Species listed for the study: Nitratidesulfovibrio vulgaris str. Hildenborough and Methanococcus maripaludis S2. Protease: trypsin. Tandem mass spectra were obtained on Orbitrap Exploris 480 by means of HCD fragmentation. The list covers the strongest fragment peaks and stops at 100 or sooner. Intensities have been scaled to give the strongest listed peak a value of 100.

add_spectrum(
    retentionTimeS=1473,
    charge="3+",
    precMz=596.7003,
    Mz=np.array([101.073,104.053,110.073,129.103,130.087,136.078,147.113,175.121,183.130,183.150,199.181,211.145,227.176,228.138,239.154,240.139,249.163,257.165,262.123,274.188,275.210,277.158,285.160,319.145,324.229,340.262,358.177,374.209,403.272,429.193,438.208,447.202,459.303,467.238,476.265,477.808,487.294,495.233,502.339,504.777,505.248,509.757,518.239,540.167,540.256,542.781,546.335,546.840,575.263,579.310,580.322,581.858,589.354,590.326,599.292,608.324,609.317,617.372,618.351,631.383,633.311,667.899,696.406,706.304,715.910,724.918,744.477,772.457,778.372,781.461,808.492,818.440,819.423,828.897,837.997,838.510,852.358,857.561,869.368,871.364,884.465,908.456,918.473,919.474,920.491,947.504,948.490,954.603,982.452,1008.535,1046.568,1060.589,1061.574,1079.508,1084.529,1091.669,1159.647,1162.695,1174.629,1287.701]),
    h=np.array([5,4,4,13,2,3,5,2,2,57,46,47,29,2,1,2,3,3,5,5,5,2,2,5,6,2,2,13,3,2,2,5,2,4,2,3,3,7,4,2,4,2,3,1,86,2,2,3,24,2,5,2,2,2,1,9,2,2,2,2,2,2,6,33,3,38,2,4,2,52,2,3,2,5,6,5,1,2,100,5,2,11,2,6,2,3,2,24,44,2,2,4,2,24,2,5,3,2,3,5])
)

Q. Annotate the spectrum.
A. 147.11 y1 +K; 275.21 y2 +K; 403.27 y3 +Q; 502.34 y4 +V; 631.38 y5 +E; 744.48 y6 +L; 857.56 y7 +L; 954.60 y8 +P; 477.81 y8^2; 1091.67 y9 +H; 546.34 y9^2; 1162.70 y10 +A; 581.86 y10^2; 617.37 y11^2 +A; 667.90 y12^2 +T; 696.41 y13^2 +G; 724.92 y14^2 +G; 781.46 y15^2 +L; 838.00 y16^2 +L; 227.18 b2 +LL; 340.26 b3 +L; 129.10 y1-H2O; 130.09 y1-NH3; 715.91 y14-H2O^2; 772.46 y15-H2O^2; 199.18 a2; 228.14 int(LGG); 324.23 int(PLL); 101.07 imm(Q); 110.07 imm(H); 546.84 y9^2 iso1

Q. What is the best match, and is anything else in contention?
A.
* LLLGGTAAHPLLEVQKK (prob. 0.99)

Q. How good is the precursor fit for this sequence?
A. Error +6.8 ppm vs. calculated m/z 596.6962.